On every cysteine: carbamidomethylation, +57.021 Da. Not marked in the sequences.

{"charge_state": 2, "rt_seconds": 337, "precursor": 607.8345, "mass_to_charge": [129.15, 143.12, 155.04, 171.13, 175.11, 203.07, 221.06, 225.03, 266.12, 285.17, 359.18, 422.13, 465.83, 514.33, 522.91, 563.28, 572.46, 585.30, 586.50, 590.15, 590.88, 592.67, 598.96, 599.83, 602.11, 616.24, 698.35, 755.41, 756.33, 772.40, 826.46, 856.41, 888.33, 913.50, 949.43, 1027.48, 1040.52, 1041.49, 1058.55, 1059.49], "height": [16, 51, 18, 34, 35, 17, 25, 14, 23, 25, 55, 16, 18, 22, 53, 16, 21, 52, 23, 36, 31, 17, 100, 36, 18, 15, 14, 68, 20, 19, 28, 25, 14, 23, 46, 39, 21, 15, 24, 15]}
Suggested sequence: AVNSAGISRPSR [very strong, 99%]
Precursor error: +1.4 ppm | Cleavages seen: 7 of 11 | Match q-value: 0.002 | From protein: Myomesin-2 (MYOM2, P54296) | Residues: 459-470 | Protein's organism: Homo sapiens | Precursor neutral mass: 1213.654 Da
Ions assigned:
mz,ion
598.96,precursor-H2O++
755.41,y7-NH3+
359.18,y3+
522.91,y10++
585.30,y5-NH3+ or a7+
143.12,a2+
1027.48,y10-NH3+
175.11,y1+
171.13,b2+
826.46,y8-NH3+
856.41,b9+
285.17,b3+
913.50,y9-NH3+
572.46,y11++
1040.52,b11+
756.33,y7-NH3+ isotope
772.40,y7+
465.83,y9++
563.28,y11-H2O++
422.13,y8++
1041.49,b11+ isotope
698.35,y6-NH3+

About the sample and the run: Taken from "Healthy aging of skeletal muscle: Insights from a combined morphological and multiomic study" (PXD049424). Biological source: Homo sapiens. Recorded for this sample: material: skeletal muscle biopsy; clinical group: healthy (no neuromuscular disorder); extract: whole tissue protein lysate, tryptic digest. Digestion: trypsin. The instrument in this experiment was Orbitrap Fusion Lumos; ions were fragmented by HCD. Low-resolution MS/MS; allow 0.5 m/z on fragment masses.